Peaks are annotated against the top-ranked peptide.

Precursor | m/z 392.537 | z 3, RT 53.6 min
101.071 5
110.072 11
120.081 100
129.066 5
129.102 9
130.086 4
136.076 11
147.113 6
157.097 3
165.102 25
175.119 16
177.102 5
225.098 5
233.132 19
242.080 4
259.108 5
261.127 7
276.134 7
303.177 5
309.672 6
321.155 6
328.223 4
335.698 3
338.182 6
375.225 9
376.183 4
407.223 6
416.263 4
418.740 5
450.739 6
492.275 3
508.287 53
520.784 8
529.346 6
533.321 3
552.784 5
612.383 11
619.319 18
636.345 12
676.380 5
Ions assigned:
  101.071 a2
  110.072 Imm-H
  120.081 Imm-F
  129.066 b2
  175.119 y1
  225.098 SH internal
  233.132 M[Oxidation]L-CO internal
  261.127 M[Oxidation]L internal
  276.134 b3
  303.177 y2
  375.225 y6-CH4SO 2+
  407.223 y6 2+
  416.263 y3
  418.740 y7-CH4SO 2+
  450.739 y7 2+
  520.784 y9-CH4SO 2+
  529.346 y4
  552.784 y9 2+
  612.383 y5-CH4SO
  676.380 y5
Match: AGFSHM[Oxidation]LIQR (99%)
Modifications: oxidation on M6; Share of listed intensity explained: 56%; Bond coverage: 9 of 9; Source protein: Alpha-mannosidase 2 (Man2a1, P27046); Location: 303-312; Measured neutral mass: 1174.589 Da; Order taken from the database: none

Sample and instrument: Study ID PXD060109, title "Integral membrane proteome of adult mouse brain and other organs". The sample analysed here came from Mus musculus. The sample: genotype: wild type; material: intestine; extract: integral membrane fraction (carbonate-extracted); time: adult. Enzymatic digestion was performed using trypsin.